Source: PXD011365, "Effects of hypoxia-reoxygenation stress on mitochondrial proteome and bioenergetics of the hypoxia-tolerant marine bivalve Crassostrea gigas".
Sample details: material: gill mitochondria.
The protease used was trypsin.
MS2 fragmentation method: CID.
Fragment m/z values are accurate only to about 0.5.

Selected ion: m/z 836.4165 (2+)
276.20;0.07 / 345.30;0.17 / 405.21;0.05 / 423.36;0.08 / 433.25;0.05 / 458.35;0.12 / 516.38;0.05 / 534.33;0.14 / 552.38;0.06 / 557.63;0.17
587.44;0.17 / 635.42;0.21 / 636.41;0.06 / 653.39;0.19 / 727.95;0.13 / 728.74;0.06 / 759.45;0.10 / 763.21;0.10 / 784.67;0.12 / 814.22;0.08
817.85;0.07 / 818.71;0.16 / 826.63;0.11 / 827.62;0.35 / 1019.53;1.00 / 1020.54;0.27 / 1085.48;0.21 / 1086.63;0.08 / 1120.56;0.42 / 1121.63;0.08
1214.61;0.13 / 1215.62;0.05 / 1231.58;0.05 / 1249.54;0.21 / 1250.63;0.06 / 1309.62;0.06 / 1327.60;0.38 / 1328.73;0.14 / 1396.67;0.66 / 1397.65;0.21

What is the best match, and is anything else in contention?
FKFETPYGDELPTK (0.99)

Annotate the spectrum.
276.20 is b2, 345.30 is y3, 405.21 is b3-18, 423.36 is b3, 458.35 is y4, 534.33 is b4-18, 552.38 is b4, 587.44 is y5, 635.42 is b5-18, 653.39 is b5, 759.45 is y7, 763.21 is y13(2+), 827.62 is parent-18(2+), 1019.53 is y9, 1020.54 is y9+i, 1085.48 is b9, 1086.63 is b9+i, 1120.56 is y10, 1121.63 is y10+i, 1214.61 is b10, 1215.62 is b10+i, 1231.58 is y11-18, 1249.54 is y11, 1250.63 is y11+i, 1309.62 is b11-18, 1327.60 is b11, 1328.73 is b11+i, 1396.67 is y12, 1397.65 is y12+i